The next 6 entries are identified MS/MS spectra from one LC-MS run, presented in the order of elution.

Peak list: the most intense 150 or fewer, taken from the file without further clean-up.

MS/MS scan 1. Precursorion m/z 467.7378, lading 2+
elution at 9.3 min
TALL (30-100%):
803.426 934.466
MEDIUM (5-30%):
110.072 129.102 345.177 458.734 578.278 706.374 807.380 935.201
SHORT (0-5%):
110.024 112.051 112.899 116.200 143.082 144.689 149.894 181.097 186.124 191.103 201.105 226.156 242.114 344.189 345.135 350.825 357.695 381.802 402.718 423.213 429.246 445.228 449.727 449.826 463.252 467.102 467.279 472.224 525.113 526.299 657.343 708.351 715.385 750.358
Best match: MPKDGKSTA (confident)
Residues whose order the peaks leave open: G5-K6
Fragment ions: 803.426 y8; 934.466 parent; 706.374 y7; 578.278 y6; 345.177 y7-NH3^2+; 458.734 parent-H2O^2+; 526.299 int PKDGK; 226.156 int PK; 657.343 b6; 463.252 y5; 191.103 y2; 201.105 a2; 429.246 int KDGK; 423.213 b8^2+; 472.224 b4; 186.124 int GK

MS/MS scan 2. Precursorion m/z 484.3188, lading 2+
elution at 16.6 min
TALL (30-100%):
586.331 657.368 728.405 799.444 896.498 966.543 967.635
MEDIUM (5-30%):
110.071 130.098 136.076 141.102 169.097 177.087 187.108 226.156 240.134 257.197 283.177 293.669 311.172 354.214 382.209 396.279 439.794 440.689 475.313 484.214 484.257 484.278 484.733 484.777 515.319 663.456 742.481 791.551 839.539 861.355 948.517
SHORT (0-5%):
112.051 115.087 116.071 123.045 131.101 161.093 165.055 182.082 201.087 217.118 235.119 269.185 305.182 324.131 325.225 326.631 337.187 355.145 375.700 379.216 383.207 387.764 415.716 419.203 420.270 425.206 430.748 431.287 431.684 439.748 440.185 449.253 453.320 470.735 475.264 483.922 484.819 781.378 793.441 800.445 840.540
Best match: KPKVPLKSA (probable)
From protein: Protein SPT2 homolog (SPTY2D1, Q68D10)
Residues whose order the peaks leave open: K3-V4, P5-L6
Fragment ions: 967.635 parent; 839.539 y8; 663.456 b6; 177.087 y2; 515.319 y5; 396.279 b7^2+; 742.481 y7; 791.551 b7; 226.156 b2; 439.794 b8^2+; 475.313 parent-H2O^2+; 387.764 b7-NH3^2+; 453.320 b4; 420.270 y8^2+; 431.287 b8-NH3^2+; 305.182 y3; 840.540 y8 isotope

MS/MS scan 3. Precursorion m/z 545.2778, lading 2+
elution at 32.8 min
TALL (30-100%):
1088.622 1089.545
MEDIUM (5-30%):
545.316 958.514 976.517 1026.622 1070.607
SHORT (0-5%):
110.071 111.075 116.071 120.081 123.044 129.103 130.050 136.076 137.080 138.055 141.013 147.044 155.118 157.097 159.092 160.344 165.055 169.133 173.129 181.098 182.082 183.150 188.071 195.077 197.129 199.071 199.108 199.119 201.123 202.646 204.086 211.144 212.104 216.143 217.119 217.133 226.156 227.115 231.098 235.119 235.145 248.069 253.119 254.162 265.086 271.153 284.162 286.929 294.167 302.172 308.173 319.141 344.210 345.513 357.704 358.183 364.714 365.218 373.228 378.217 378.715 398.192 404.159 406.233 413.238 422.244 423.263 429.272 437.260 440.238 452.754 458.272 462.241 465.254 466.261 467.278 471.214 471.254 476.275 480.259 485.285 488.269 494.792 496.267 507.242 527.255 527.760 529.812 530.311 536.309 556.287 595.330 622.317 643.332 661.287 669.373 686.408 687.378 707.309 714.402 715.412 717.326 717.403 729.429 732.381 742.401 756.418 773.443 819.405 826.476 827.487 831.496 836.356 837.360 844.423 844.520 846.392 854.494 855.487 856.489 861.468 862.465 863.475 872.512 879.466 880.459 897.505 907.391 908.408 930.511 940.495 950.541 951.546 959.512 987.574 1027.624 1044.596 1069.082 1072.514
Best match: NRSPTIRDM (probable)
Residues whose order the peaks leave open: N1-R2, P4-T5
Fragment ions: 1089.545 parent; 732.381 y6; 940.495 b8; 819.405 y7; 669.373 b6; 413.238 b7^2+; 271.153 b2; 404.159 y3-NH3; 556.287 b5; 462.241 b8-NH3^2+; 358.183 b3; 265.086 y2

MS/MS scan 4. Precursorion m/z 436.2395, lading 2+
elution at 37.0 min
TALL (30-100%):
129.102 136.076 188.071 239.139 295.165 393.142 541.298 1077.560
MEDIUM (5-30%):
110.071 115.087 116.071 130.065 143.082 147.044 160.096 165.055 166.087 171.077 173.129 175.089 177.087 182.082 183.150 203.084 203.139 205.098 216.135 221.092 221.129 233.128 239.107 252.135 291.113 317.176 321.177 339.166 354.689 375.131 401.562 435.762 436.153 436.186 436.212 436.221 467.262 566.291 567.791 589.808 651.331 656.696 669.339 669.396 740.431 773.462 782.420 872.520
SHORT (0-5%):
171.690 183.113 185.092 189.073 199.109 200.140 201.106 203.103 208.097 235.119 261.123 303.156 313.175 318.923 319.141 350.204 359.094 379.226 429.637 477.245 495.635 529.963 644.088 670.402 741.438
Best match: MAKPPGSLA (confident)
From protein: Stromal interaction molecule 2 (STIM2, Q9P246)
Residues whose order the peaks leave open: P4-S7
Fragment ions: 541.298 y6; 740.431 y8; 669.339 b7; 669.396 y7; 651.331 b7-H2O; 175.089 a2; 203.139 y2; 203.084 b2; 782.420 b8; 741.438 y8 isotope; 670.402 y7 isotope

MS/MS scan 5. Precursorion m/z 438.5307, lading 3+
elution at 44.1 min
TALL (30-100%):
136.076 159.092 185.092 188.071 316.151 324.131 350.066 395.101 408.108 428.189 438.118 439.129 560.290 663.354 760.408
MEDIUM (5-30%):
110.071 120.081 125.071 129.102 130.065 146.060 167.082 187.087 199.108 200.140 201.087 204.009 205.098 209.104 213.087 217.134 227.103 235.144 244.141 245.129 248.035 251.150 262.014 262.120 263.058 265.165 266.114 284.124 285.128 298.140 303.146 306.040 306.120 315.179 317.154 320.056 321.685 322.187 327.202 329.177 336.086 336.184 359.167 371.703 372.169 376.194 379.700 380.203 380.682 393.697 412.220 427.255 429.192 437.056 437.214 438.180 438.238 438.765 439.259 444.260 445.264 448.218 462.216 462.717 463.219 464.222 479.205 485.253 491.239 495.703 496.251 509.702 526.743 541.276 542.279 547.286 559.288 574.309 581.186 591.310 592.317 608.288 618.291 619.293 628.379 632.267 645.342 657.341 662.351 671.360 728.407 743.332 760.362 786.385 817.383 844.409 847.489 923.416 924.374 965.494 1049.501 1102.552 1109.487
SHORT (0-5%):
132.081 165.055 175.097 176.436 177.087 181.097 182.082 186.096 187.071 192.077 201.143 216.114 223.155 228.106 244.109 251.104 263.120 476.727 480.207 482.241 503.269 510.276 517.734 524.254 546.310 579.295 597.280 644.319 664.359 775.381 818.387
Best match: KTRDGSDYEGW (probable)
From protein: Neutral alpha-glucosidase AB (GANAB, Q14697)
Residues whose order the peaks leave open: K1-D7
Fragment ions: 136.076 Imm-Y; 159.092 Imm-W; 205.098 y1; 1109.487 b10; 760.362 b7; 462.216 b8^2+; 262.120 y2; 541.276 b5-NH3; 372.169 b7-NH3^2+; 380.682 b7^2+; 743.332 b7-NH3; 187.087 y1-H2O; 526.743 b9^2+; 462.717 b8^2+ isotope; 923.416 b8; 244.109 y2-H2O; 517.734 b9-H2O^2+
Probable co-eluting peptide: DPAKFPEA [z=2] - 213.087 b2; 284.124 b3; 316.151 y3; 412.220 b4; 463.219 y4; 559.288 b5; 662.351 y6

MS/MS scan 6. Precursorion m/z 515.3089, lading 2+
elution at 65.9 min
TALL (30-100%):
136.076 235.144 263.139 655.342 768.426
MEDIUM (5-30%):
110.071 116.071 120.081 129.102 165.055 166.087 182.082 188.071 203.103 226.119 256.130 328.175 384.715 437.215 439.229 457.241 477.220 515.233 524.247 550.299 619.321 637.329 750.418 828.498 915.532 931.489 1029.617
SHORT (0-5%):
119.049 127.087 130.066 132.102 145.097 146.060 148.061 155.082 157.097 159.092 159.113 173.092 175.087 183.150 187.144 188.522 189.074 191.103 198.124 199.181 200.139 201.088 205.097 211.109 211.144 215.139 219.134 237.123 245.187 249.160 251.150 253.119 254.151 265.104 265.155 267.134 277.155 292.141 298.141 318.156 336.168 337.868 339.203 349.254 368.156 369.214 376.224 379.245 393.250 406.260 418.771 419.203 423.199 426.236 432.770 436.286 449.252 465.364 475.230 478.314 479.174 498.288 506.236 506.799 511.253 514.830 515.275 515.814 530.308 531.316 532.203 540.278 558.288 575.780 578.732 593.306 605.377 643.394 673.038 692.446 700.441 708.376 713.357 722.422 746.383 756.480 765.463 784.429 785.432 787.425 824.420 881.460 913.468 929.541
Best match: ATTLLHKVF (probable)
From protein: Kinetochore-associated protein 1 (KNTC1, P50748)
Residues whose order the peaks leave open: A1-T2
Fragment ions: 120.081 Imm-F; 1029.617 parent; 110.071 Imm-H; 166.087 y1; 256.130 b3-H2O; 432.770 b8^2+; 376.224 y3-NH3; 530.308 y4; 643.394 y5; 393.250 y3; 145.097 a2; 765.463 b7; 506.799 parent-NH3^2+; 369.214 b4-H2O; 756.480 y6; 173.092 b2; 265.155 y2; 155.082 b2-H2O
Probable co-eluting peptide: VYLPTHTSL [z=2] - 132.102 y1; 219.134 y2; 263.139 b2; 457.241 y4; 558.288 y5; 655.342 y6; 768.426 y7; 931.489 y8

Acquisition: Taxon: Homo sapiens. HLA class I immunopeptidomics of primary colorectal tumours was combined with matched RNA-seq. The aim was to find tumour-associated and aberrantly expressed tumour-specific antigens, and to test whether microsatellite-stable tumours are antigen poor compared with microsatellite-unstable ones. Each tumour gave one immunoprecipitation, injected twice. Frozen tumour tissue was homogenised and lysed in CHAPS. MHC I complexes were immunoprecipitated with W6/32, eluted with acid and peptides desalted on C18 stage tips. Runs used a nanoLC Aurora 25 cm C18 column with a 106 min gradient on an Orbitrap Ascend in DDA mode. The sample: material: primary tumor tissue (colon); clinical group: colorectal adenocarcinoma; extract: HLA class I peptides (W6/32 immunoprecipitation). The peptides were not produced by a protease digestion step. The mass spectrometer was Orbitrap Ascend.